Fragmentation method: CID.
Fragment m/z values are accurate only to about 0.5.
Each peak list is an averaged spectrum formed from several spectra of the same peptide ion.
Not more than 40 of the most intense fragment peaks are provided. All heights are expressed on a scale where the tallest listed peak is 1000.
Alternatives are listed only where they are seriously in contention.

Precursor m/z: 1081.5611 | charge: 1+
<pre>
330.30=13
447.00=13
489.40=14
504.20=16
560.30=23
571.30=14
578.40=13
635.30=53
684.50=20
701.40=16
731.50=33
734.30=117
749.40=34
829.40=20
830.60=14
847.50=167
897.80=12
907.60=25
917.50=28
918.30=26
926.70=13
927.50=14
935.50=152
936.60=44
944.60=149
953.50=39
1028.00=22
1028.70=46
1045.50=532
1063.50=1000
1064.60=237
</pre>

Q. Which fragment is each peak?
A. 1063.50 (precursor-H2O); 847.50 (y7); 935.50 (b8); 944.60 (y8); 734.30 (y6); 936.60 (b8 iso1); 749.40 (b7); 917.50 (b8-H2O); 560.30 (b5-H2O)

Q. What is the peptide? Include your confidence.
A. HPLVMGNWK [0.99]

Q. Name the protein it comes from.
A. Triosephosphate isomerase (tpiA, P0A858), residues 3 to 11.

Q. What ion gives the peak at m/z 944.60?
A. The m/z 944.60 peak is y8, meaning the last 8 residues (PLVMGNWK), charge 1+.

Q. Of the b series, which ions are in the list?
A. b7 and b8.

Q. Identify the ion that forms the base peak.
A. At m/z 1063.50: precursor-H2O, corresponding to the whole peptide after loss of water.